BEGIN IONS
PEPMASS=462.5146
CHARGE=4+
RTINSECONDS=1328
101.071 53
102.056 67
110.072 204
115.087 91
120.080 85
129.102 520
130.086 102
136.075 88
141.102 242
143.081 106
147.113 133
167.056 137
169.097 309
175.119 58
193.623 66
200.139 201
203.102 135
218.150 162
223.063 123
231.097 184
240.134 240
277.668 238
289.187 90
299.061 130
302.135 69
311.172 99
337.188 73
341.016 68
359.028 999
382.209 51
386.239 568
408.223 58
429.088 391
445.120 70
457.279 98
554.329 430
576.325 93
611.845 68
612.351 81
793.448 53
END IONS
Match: TEAKPVSKPAAAAAPAPAAK
Match probability: 99%
Calculated mass: 1846.0312 Da | Intensity explained: 54% | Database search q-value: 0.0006 | From protein: MICOS complex subunit Mic60 (Mitofilin, P91928) | Protein positions: 194-213
Fragment matches: y(1) at 147.113; y(2) at 218.150; y(3) at 289.187; y(4) at 386.239; y(4)^2 at 193.623; y(5) at 457.279; y(6) at 554.329; y(6)^2 at 277.668; b(2) at 231.097; b(3) at 302.135; b(12)^2 at 576.325; b(13)^2 at 611.845; y(1)-H2O at 129.102; y(1)-NH3 at 130.086; y(2)-H2O at 200.139; a(2) at 203.102; internal-PAA at 240.134; internal-PAAA at 311.172; internal-APAP at 337.188; internal-PAAAA at 382.209; internal-PAPAA at 408.223; imm E at 102.056; b(13)^2 M+1 at 612.351

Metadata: Taxon: Drosophila melanogaster. For digestion, trypsin was used. Instrument: Q Exactive; fragmentation: HCD.